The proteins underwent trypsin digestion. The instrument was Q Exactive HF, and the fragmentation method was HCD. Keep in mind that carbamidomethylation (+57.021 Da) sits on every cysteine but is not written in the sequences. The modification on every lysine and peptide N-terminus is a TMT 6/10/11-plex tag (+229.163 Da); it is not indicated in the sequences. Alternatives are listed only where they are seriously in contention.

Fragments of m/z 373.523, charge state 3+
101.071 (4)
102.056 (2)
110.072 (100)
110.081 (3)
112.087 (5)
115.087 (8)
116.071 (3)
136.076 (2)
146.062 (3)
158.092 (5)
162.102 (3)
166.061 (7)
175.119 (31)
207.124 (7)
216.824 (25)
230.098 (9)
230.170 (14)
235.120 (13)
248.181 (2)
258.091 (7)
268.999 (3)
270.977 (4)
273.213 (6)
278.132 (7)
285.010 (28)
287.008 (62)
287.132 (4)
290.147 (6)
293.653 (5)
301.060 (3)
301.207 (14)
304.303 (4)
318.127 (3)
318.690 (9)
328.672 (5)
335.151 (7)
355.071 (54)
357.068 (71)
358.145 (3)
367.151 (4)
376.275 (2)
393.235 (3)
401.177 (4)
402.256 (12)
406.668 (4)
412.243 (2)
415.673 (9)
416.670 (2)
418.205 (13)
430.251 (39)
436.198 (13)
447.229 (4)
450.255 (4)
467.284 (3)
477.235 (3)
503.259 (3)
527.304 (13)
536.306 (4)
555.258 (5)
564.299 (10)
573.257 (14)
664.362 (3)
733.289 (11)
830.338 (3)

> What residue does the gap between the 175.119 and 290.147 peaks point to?
That is a gap of 115.028, so it matches aspartate (D) (residue mass 115.027).

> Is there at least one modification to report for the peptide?
No, there is none to report.

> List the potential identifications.
YGNHQDR
Confidence: high

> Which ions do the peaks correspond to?
| m/z | ion |
|---|---|
| 101.071 | Imm-Q |
| 110.072 | Imm-H |
| 112.087 | Imm-R-NH3 |
| 136.076 | Imm-Y |
| 158.092 | y1-NH3 |
| 175.119 | y1 |
| 230.170 | whole tag |
| 278.132 | y4++ |
| 290.147 | y2 |
| 335.151 | y5++ |
| 393.235 | b1 |
| 401.177 | y3-NH3 |
| 418.205 | y3 |
| 450.255 | b2 |
| 536.306 | a3 |
| 555.258 | y4 |
| 564.299 | b3 |
Likely interfering peptide: AEPHPCHTCR (4+), giving b2 430.251, y3 436.198, b3 527.304, y4 573.257, b4 664.362, y5 733.289, y6 830.338